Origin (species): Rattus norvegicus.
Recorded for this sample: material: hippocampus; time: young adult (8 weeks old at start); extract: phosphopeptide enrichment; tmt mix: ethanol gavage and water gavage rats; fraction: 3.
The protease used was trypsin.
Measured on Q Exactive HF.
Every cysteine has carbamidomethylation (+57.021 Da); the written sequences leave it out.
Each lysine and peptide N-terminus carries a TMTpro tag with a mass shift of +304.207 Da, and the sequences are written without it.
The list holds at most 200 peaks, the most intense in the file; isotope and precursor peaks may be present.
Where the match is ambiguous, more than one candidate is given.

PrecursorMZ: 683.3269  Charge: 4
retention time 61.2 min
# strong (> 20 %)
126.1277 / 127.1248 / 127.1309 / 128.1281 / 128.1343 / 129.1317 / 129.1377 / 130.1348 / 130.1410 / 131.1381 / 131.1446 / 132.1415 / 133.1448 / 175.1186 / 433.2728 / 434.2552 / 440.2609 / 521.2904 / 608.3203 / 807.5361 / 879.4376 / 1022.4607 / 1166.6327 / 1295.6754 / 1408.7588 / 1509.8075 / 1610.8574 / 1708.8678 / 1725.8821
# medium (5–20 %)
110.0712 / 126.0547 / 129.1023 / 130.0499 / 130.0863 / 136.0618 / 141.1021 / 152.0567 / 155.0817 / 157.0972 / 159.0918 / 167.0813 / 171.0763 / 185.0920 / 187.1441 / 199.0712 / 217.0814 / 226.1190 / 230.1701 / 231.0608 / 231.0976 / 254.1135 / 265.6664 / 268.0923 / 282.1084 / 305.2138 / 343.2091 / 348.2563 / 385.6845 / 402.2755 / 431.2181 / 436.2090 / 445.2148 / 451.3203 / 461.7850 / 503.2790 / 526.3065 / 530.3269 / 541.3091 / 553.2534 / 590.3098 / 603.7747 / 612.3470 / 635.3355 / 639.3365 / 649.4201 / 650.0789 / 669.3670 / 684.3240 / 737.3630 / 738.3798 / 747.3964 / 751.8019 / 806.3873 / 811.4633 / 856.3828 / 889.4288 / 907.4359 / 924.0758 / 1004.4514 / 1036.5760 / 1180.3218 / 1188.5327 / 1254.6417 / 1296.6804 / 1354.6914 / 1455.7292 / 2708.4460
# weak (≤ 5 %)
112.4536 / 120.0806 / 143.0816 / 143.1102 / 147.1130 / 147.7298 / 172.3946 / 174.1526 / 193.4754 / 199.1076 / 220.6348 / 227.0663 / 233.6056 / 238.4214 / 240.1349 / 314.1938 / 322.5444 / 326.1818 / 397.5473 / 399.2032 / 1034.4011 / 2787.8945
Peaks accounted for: y8 at 1295.6754, y9 at 1408.7588, y10 at 1509.8075, reporter ion at 130.1348, reporter ion at 129.1377, y11 at 1610.8574, reporter ion at 127.1248, reporter ion at 128.1281, reporter ion at 126.1277, y7 at 1166.6327, reporter ion at 131.1446, reporter ion at 132.1415, reporter ion at 133.1448, b3 at 608.3203, reporter ion at 131.1381, reporter ion at 130.1410, y4 at 807.5361, reporter ion at 127.1309, y12-NH3 at 1708.8678, reporter ion at 129.1317, b7-H3PO4 at 1022.4607, reporter ion at 128.1343, y12 at 1725.8821, b1 at 434.2552, y1 at 175.1186, b2 at 521.2904, tag ion at 305.2138, y6++ at 526.3065, b5-H3PO4 at 806.3873, b3-H2O at 590.3098, b4 at 737.3630, internal SE at 217.0814, y16++++ at 553.2534, internal SE-H2O at 199.0712, y8-H2O++ at 639.3365, y5++ at 461.7850, b2-H2O at 503.2790, y8 M+1 at 1296.6804, b6-H3PO4 at 907.4359
ID: ESSES[+79.9663]TN[+0.9840]TTIEDEDTKVR
Assignment confidence: very likely
Other candidates: n/a
Modifications: phosphorylation on S5 and deamidation on N7 | Error: +0.3 ppm | Explained intensity: 63% | Cleavages seen: 14 of 17 | Protein match: Calcium/calmodulin-dependent protein kinase type II subunit alpha (Camk2a, P11275) | Neutral mass: 2729.278 Da